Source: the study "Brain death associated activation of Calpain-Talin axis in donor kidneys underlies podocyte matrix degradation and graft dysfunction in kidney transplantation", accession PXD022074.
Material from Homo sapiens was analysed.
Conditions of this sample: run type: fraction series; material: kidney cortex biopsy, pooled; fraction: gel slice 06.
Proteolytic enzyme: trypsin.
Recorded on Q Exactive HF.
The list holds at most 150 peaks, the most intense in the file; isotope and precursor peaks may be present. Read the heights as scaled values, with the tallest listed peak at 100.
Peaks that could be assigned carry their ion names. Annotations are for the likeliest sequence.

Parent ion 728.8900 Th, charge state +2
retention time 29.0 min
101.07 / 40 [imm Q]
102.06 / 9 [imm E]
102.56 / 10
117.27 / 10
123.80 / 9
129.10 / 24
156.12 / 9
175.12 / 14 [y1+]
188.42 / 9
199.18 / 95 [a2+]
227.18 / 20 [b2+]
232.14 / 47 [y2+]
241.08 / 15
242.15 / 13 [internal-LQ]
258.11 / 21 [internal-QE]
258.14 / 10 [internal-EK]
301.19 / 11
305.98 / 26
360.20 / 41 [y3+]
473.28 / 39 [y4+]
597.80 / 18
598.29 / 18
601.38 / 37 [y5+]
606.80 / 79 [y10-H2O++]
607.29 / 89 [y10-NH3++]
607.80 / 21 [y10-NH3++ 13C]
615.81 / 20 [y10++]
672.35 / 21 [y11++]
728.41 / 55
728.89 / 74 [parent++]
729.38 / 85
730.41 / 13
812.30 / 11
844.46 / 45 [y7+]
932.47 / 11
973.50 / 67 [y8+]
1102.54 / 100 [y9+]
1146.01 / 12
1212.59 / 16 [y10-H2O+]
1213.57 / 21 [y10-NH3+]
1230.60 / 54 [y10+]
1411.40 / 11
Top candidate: LLQEENEKLQGR
Probability correct: 0.99
Also possible: none close
PTMs: none | Chemical formula: C61H105N19O22 | Calculated monoisotopic mass: 1455.7682 Da | Bonds covered: 10 of 11 | Protein match: Cingulin-like protein 1 (CGNL1, Q0VF96) | Protein positions: 826-837 | Protein's organism: Homo sapiens | Precursor neutral mass: 1455.765 Da | Stretches of unproven order: N6-E7